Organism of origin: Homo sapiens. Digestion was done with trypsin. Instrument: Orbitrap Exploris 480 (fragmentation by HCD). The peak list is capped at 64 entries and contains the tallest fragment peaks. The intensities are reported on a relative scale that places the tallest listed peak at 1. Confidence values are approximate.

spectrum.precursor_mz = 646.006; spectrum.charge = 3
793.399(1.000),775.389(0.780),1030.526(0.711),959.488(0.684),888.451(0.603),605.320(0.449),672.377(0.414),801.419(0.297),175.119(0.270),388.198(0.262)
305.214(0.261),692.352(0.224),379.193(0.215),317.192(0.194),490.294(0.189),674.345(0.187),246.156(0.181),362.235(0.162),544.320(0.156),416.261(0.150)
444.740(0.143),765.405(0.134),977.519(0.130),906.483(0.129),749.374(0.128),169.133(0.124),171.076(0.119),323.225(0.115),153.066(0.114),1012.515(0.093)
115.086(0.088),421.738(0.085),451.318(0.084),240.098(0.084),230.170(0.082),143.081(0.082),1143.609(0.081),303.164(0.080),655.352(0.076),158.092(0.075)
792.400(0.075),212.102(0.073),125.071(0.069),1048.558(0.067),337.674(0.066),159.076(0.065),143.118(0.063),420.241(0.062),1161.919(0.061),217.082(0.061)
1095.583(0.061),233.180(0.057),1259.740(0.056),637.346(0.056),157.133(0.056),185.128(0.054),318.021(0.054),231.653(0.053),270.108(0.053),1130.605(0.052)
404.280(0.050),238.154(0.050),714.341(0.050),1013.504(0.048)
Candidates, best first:
#1 [TMTpro]-GQDSTIAASEQQVAAR, 99%
PTMs: a TMTpro tag on the N-terminus; Molecular formula: C73[13C]7H135N23[15N]2O30; Share of listed intensity explained: 75%; Backbone bonds with an ion: 15 of 15; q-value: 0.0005; Protein match: Versican core protein (VCAN, P13611); Species: Homo sapiens
Annotation:
115.09 → AA-CO internal
143.08 → AA internal
157.13 → IA-CO internal
158.09 → y1-NH3
159.08 → AS internal
175.12 → y1
185.13 → IA internal
217.08 → SE internal
246.16 → y2
305.21 → whole tag
317.19 → y3
362.24 → b1
416.26 → y4
490.29 → b2
544.32 → y5
605.32 → b3
655.35 → y6-NH3
672.38 → y6
674.35 → b4-H2O
692.35 → b4
765.41 → a5
775.39 → b5-H2O
793.40 → b5
801.42 → y7
888.45 → y8
906.48 → b6
959.49 → y9
977.52 → b7
1012.52 → y10-H2O
1013.50 → y10-NH3
1030.53 → y10
1048.56 → b8
1143.61 → y11